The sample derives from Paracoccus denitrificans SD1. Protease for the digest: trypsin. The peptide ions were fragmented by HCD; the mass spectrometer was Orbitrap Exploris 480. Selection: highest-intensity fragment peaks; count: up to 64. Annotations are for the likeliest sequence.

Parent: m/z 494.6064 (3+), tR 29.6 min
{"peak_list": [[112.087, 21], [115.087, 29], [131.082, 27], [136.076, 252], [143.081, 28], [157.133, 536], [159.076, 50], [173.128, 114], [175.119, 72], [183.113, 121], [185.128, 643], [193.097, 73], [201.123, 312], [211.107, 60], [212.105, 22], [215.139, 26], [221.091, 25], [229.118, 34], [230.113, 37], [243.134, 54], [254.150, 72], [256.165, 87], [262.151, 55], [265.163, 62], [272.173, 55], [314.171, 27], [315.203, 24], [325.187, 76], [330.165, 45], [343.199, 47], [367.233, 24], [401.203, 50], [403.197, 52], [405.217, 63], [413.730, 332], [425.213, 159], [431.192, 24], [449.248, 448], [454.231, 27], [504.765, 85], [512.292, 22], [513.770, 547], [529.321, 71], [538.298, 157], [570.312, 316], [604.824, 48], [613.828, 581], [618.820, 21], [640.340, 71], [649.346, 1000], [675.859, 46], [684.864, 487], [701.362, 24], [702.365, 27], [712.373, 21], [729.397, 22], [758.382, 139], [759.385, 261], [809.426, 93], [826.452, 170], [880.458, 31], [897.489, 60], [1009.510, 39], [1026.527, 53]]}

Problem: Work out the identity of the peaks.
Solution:
mz,ion
112.087,immonium R-NH3
115.087,internal-AA-CO
131.082,internal-AS-CO
143.081,internal-AA
157.133,a2
159.076,internal-AS
173.128,internal-SI-CO
175.119,y1
183.113,internal-SI-H2O
185.128,b2
201.123,internal-SI
212.105,internal-AAS-H2O
215.139,internal-IE-CO
230.113,internal-AAS
243.134,internal-IE
256.165,b3
265.163,y4²⁺
272.173,y2
314.171,internal-IEA
315.203,a4
325.187,b4-H2O
330.165,internal-SIE
343.199,b4
401.203,internal-ASIE
405.217,y7-NH3²⁺
413.730,y7²⁺
449.248,y8²⁺
504.765,y9-H2O²⁺
512.292,y4-NH3
513.770,y9²⁺
529.321,y4
570.312,y10²⁺
604.824,y11-H2O²⁺
613.828,y11²⁺
640.340,y12-H2O²⁺
649.346,y12²⁺
675.859,y13-H2O²⁺
684.864,y13²⁺
712.373,y6-NH3
729.397,y6
809.426,y7-NH3
826.452,y7
880.458,y8-NH3
897.489,y8
1009.510,y9-NH3
1026.527,y9

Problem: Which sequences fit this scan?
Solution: LAASIEAPAETRPR (confident, 99%)
Probable co-eluting peptide: EVGYIYSR (2+, m/z 493.75): b2 229.118, y2 262.151, y3 425.213, y4 538.298, y5 701.362, y6 758.382